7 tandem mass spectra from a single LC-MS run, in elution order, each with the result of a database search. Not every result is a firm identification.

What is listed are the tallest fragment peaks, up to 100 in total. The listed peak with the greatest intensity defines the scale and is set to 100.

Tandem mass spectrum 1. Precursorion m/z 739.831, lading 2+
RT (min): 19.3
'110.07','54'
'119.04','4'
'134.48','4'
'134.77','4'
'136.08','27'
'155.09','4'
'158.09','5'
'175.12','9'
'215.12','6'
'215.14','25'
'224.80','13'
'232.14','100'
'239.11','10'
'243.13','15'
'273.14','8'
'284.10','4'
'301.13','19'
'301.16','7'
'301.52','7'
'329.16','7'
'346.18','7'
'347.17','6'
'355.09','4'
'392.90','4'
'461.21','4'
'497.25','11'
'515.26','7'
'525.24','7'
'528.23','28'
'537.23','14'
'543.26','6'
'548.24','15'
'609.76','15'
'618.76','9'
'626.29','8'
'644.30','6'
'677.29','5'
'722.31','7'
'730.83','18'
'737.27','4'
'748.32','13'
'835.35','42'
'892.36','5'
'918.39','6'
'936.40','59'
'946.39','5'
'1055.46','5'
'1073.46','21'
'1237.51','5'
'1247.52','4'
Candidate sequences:
#1 ELYHTSAESNN(deam)GR	95%
Stretches of unproven order: E1-L2
What each peak is:
ion	m/z
imm(H)	110.07
imm(Y)	136.08
y1-17	158.09
y1	175.12
y2-17	215.12
a2	215.14
y2	232.14
internal HT	239.11
b2	243.13
internal YH-28	273.14
internal YH	301.13
y3-18	329.16
y3	347.17
y4	461.21
a4	515.26
b4-18	525.24
y10-18^2	528.23
y10^2	537.23
b4	543.26
y5	548.24
y11-18^2	609.76
y11^2	618.76
b5-18	626.29
b5	644.30
y6	677.29
precursor-18^2	730.83
y7	748.32
y8	835.35
y9-18	918.39
y9	936.40
y10-18	1055.46
y10	1073.46
b11	1247.52

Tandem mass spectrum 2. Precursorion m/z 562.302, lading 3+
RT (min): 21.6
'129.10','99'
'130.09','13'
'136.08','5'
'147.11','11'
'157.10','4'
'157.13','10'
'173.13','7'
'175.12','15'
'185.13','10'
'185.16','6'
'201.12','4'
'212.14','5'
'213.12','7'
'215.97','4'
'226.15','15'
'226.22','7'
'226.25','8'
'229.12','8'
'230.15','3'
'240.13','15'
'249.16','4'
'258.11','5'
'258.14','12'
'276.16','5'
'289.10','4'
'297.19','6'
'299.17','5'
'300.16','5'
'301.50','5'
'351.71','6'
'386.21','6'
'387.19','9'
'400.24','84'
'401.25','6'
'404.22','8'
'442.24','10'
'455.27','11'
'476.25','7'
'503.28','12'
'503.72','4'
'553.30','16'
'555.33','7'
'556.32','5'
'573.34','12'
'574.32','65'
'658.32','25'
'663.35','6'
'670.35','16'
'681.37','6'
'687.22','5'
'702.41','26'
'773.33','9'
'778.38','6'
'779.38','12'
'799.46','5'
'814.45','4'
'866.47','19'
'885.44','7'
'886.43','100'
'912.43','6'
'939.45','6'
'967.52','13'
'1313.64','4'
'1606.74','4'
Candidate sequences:
#1 IDAVRN(deam)TDPKAVQEK	98%
Stretches of unproven order: I1-D2, V4-R5
What each peak is:
ion	m/z
y1-18	129.10
y1-17	130.09
y1	147.11
a2	201.12
internal PK	226.15
b2	229.12
y2-18	258.14
y2	276.16
internal PKA	297.19
internal AVQ	299.17
b3	300.16
y6^2	351.71
b7^2	386.21
y3-17	387.19
y7^2	400.24
y3	404.22
internal DAVR	442.24
y4	503.28
b5	555.33
y5-18	556.32
y5	574.32
b6	670.35
y6	702.41
y7	799.46
b8	886.43

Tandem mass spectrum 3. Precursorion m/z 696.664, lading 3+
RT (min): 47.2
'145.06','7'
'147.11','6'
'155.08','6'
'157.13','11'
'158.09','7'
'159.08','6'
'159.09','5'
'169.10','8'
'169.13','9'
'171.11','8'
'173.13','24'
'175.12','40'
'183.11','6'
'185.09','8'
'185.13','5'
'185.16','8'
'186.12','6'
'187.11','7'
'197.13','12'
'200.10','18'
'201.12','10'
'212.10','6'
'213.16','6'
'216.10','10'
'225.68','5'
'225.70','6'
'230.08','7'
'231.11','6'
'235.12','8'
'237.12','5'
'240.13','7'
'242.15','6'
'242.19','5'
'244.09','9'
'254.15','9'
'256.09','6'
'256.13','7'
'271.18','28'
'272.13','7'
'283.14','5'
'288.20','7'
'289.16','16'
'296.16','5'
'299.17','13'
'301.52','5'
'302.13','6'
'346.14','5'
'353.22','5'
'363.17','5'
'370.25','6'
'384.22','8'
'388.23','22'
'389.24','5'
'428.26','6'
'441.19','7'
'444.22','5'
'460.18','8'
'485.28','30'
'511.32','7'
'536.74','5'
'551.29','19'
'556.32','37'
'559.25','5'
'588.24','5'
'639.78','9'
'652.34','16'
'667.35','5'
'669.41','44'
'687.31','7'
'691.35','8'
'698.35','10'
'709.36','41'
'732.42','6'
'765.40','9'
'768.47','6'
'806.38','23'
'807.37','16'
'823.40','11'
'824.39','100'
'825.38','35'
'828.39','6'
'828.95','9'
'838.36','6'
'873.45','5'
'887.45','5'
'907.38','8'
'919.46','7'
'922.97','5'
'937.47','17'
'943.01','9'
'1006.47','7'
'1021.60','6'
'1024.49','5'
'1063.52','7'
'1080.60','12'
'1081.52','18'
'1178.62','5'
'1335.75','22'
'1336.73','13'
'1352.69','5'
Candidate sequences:
#1 GADGGFTVSDVGSLN(deam)GTYVNR via the M+1 peak	90%
Stretches of unproven order: G1-D3, G4-D10
What each peak is:
ion	m/z
y1-17	158.09
y1	175.12
a3	216.10
internal DGG	230.08
b3	244.09
y2-17	272.13
y2	289.16
internal VSD	302.13
internal GGFT	363.17
y3	388.23
y4	551.29
b7-18	588.24
y5	652.34
b8-18	687.31
y6-18	691.35
y6	709.36
y7-18	806.38
y7-17	807.37
y7	824.39
b10	907.38
y8-18	919.46
y8	937.47
y20-18^2	1006.47
y9	1024.49
y10-18	1063.52
y10	1081.52

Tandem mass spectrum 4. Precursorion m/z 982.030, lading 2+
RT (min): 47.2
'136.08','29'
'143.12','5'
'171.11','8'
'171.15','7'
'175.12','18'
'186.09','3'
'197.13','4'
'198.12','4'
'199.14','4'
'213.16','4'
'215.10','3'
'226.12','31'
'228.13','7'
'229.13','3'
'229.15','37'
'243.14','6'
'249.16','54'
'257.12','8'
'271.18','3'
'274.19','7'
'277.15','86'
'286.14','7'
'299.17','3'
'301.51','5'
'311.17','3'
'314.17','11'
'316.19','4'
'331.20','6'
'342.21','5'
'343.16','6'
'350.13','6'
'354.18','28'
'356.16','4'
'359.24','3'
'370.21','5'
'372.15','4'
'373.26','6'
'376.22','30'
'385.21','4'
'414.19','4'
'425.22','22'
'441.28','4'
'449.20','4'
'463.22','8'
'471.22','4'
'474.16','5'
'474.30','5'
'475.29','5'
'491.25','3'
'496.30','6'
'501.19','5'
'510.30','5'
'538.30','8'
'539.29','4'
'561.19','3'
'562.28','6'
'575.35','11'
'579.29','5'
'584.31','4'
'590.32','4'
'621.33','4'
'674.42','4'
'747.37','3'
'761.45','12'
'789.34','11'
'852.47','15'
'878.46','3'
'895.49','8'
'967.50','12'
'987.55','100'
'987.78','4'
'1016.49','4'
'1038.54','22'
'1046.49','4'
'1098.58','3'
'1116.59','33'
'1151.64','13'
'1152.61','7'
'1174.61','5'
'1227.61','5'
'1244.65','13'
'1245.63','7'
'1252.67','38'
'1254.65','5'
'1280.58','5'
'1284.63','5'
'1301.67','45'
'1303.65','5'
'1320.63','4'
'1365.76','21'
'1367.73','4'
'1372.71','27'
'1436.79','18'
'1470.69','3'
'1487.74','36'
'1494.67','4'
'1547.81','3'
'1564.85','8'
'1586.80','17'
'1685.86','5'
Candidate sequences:
#1 TAPQQAITLADLNEHALR via the M+1 peak	99%
Stretches of unproven order: T1-A2, P3-Q4, T8-L9, L12-E14, A16-L17
What each peak is:
ion	m/z
y1	175.12
y2-17	271.18
y3-17	342.21
y3	359.24
y4	496.30
b6-18	579.29
y7	852.47
y16^2	895.49
y8	967.50
y9	1038.54
y11	1252.67
y12	1365.76
y13	1436.79
y14-17	1547.81
y14	1564.85
b15-17	1586.80

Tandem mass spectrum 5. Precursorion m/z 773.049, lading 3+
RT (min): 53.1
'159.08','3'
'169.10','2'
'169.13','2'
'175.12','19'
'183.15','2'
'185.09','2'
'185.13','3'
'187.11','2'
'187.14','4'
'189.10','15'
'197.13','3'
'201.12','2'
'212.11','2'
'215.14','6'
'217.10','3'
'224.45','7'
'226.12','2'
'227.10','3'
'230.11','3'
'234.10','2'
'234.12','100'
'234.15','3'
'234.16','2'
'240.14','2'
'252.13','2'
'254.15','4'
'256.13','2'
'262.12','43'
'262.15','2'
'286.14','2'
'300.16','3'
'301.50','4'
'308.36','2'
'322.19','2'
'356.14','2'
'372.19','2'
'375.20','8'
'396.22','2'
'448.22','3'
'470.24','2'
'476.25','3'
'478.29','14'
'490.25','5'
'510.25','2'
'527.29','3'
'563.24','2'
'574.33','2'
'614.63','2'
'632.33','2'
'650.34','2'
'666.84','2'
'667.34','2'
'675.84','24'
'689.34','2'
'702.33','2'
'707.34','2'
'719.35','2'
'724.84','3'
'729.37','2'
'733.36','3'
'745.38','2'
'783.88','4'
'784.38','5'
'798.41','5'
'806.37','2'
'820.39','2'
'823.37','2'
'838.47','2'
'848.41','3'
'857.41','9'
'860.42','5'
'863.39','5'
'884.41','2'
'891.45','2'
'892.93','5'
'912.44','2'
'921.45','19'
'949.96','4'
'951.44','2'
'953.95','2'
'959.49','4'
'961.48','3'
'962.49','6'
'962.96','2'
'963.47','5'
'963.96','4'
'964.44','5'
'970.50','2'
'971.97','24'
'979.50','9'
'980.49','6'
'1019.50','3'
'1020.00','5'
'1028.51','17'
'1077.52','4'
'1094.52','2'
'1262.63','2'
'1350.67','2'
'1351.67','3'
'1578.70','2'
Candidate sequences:
#1 (cam)-GFLTGAFTDAGKDLSEGDFRR	70%
What each peak is:
ion	m/z
internal TG	159.08
y1	175.12
internal LT-28	187.14
internal LT-18	197.13
internal LS	201.12
internal LT	215.14
internal TGA	230.11
a2	234.12
b2	262.12
internal DAGK	372.19
b3	375.20
b4	476.25
y3	478.29
y8^2	490.25
y5-18	632.33
y5	650.34
y12-18^2	666.84
y12-18^2 iso1	667.34
y12^2	675.84
y13-17^2	724.84
y13^2	733.36
y14^2	783.88
y14^2 iso1	784.38
y7-18	848.41
y15^2	857.41
y16-17^2	884.41
y16^2	892.93
y17-18^2	912.44
y17^2	921.45
y8-18	961.48
y18-18^2	962.96
y18^2	971.97
y8	979.50
y19-18^2	1019.50
y19-17^2	1020.00
y19^2	1028.51
y9	1094.52
y12	1350.67
y12 iso1	1351.67

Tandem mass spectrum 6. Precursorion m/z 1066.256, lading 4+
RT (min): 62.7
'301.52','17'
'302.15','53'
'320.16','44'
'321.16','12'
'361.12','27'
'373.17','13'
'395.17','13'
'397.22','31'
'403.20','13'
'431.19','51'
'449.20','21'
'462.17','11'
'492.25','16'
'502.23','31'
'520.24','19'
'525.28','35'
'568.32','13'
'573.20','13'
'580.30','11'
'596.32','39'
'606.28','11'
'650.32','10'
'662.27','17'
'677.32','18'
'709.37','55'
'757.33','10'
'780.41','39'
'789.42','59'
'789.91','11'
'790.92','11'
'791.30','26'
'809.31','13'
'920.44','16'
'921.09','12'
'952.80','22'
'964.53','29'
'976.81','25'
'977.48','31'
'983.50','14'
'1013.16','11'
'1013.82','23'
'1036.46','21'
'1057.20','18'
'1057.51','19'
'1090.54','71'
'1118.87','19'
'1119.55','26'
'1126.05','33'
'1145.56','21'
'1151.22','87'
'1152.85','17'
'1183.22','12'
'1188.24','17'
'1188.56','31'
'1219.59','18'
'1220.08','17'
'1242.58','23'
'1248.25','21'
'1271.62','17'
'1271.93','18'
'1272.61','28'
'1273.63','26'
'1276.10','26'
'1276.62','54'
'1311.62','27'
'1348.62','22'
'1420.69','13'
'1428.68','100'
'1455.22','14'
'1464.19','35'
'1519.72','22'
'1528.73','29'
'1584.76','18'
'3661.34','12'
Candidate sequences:
#1 AFTEAC(cam)EPWLQAPHANWAPENFDRAAWEAIAPHAQTR via the M+2 peak	90%
#2 AFTEAC(cam)EPWLQ(deam)APHANWAPENFDRAAWEAIAPHAQTR via the M+1 peak	5%
Either deamidation, or the instrument picked a heavier isotope.
Stretches of unproven order: A1-T3, C6-E7, L10-Q11, N16-W17, P19-E20, N21-D23, R24-E28, A29-I30, P32-R37
What each peak is under the best match:
ion	m/z
b3-18	302.15
b3	320.16
internal EAC(cam)	361.12
internal PWL	397.22
b4-18	431.19
b4	449.20
a5	492.25
b5-18	502.23
b5	520.24
internal PWLQ	525.28
internal PWLQA	596.32
internal PHANW	606.28
b6-18	662.27
y6	709.37
y7	780.41
y14^2	789.42
b7-18	791.30
b7	809.31
y24^3	920.44
y25^3	952.80
y9	964.53
y17^2	977.48
y19^2	1090.54
y29^3	1118.87
y20^2	1126.05
y30^3	1151.22
y22^2	1276.10
y23^2	1311.62
y25^2	1428.68
y26-18^2	1455.22
y26^2	1464.19
y27-17^2	1519.72
y28^2	1584.76

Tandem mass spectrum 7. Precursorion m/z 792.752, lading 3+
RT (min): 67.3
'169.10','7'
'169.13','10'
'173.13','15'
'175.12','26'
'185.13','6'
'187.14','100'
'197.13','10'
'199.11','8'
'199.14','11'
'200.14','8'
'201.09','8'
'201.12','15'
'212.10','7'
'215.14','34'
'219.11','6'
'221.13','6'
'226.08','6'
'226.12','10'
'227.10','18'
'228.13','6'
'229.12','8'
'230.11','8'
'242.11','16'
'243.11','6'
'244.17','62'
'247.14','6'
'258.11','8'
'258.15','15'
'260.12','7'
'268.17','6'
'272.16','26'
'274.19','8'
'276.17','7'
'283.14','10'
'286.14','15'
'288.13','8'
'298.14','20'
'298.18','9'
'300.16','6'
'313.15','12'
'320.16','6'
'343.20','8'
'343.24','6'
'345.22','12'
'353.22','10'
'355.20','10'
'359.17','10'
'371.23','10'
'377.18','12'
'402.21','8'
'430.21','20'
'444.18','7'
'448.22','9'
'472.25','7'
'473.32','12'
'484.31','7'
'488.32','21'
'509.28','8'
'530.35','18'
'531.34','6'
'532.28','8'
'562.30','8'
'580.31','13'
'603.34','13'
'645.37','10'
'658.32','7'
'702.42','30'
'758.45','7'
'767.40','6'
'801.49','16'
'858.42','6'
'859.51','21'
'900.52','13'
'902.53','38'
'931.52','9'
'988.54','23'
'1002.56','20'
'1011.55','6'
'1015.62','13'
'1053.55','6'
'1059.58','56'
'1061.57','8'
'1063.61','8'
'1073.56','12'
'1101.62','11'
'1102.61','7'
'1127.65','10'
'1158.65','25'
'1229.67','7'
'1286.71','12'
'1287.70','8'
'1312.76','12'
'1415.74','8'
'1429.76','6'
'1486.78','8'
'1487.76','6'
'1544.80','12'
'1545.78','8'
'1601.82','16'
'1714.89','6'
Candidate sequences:
#1 TLAGTFAIDAEQVAETIDK(cam)AVR	65%
#2 TLAGTFAIDAEQVAETID(cam)KAVR	10%
Too few site-determining ions to place the modification firmly.
What each peak is under the best match:
ion	m/z
y1	175.12
a2	187.14
b2-18	197.13
internal AGT-18	212.10
b2	215.14
internal AGT	230.11
b3-18	268.17
y2	274.19
internal AID	300.16
internal TFA	320.16
b4	343.20
y3	345.22
internal AGTF	377.18
internal DAEQ	444.18
y4	530.35
y5	645.37
y6	758.45
y7	859.51
y8	988.54
y9	1059.58
y10	1158.65
y11	1286.71
y12	1415.74
y13	1486.78
y14	1601.82
y15	1714.89

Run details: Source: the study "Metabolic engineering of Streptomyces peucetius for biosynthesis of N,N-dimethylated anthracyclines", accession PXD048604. The sample was taken from Streptomyces peucetius subsp. caesius. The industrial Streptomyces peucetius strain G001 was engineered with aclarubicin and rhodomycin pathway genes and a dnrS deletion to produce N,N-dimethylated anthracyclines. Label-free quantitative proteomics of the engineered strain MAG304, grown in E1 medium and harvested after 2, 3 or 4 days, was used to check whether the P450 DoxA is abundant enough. Digested with trypsin. MS instrument: Q Exactive HF | fragmentation: HCD.